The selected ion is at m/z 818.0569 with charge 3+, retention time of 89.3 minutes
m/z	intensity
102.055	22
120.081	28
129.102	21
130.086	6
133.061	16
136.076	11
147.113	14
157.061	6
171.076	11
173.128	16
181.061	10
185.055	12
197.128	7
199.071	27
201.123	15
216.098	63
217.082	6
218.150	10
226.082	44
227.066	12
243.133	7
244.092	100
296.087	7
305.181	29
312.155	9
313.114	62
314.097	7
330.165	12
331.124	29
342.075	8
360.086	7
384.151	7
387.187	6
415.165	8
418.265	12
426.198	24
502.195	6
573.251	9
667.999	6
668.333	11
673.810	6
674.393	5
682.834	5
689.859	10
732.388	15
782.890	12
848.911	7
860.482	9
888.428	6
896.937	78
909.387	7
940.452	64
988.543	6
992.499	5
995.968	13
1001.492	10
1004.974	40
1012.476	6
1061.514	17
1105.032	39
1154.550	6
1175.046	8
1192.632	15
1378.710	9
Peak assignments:
y1 +K 147.113
y2 +A 218.150
y3 +S 305.181
y4 +I 418.265
y7 +GQE 732.388
y8 +K 860.482
y9 +Q 988.543
y11 +GF 1192.632
y12 +W 1378.710
y12++ 689.859
y14++ +GE 782.890
y16++ +PM 896.937
y17++ +S 940.452
y18++ +E 1004.974
y19++ +L 1061.514
y20++ +S 1105.032
b2 +NE 244.092
b3 +S 331.124
b5 +LE 573.251
y1-H2O 129.102
y1-NH3 130.086
y2-NH3 201.123
y16-NH3++ 888.428
y18-H2O++ 995.968
b2-H2O 226.082
b2-NH3 227.066
b3-H2O 313.114
b3-NH3 314.097
b4-H2O 426.198
a2 216.098
int(ES-H2O) 199.071
int(ES) 217.082
int(LE) 243.133
int(ESL-H2O) 312.155
int(ESL) 330.165
int(PMGE) 415.165
immonium E 102.055
immonium F 120.081
Proposed sequence: NESLESPMGEWGFQKGQEISAK
Estimated probability: 0.99
Modified residues: none | Chemical formula: C106H162N28O37S | Monoisotopic mass: 2451.1376 Da | Error: +4.6 ppm | Backbone bonds with an ion: 15 of 21 | Stretches of unproven order: N1-E2, P7-M8, G9-E10, G12-F13, G16-E18

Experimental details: The sample is from Homo sapiens. Cell proteome digests analysed on a Q Exactive Plus, either as one unfractionated run or after strong cation exchange (SCX) peptide fractionation. Sample details: method: strong cation exchange fractionation; extract: strong cation exchange peptide fraction; fraction: SCX fraction 5. For digestion, trypsin was used. Note that fragmentation was by HCD.